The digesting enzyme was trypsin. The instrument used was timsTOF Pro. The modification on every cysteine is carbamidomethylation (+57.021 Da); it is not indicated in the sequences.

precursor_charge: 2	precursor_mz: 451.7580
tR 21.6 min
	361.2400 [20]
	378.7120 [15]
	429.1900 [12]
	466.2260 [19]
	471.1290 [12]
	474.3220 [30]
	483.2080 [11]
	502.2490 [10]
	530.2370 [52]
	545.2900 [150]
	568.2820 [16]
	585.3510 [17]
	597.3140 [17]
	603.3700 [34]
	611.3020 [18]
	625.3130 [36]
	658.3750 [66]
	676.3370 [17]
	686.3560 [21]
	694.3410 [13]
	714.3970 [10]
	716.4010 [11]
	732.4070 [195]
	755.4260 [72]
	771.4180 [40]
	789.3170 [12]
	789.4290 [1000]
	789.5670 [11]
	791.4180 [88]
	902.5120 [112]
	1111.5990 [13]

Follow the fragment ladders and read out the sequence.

The precursor is at m/z 451.7580, its charge is 2+, and its neutral mass is 901.501 Da.

y ladder, read from the C-terminal end, beginning with water plus a proton (19.018):
y? 361.2400: +342.2222 = residues left unassigned
y? 474.3220: +113.0820 = L/I
y? 603.3700: +129.0480 = E
y? 732.4070: +129.0370 = E
y? 789.4290: +57.0220 = G
Remainder from the last y ion to MH+: 113.08 = L/I

So far the sequence reads LGEEL<342.2222>, with masses in place of the unread parts. Mass does not tell L from I, so L stands for either.

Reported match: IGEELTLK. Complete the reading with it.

342.2222 Da is TLK, whose residues add up to 342.227.
Whole peptide: calculated 901.512 Da, measured 901.501.

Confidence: confident
What each peak is: 361.2400 is y3, 429.1900 is b4, 474.3220 is y4, 585.3510 is y5-H2O, 603.3700 is y5, 625.3130 is b6-H2O, 714.3970 is y6-H2O, 732.4070 is y6, 771.4180 is y7-H2O, 789.4290 is y7, 902.5120 is precursor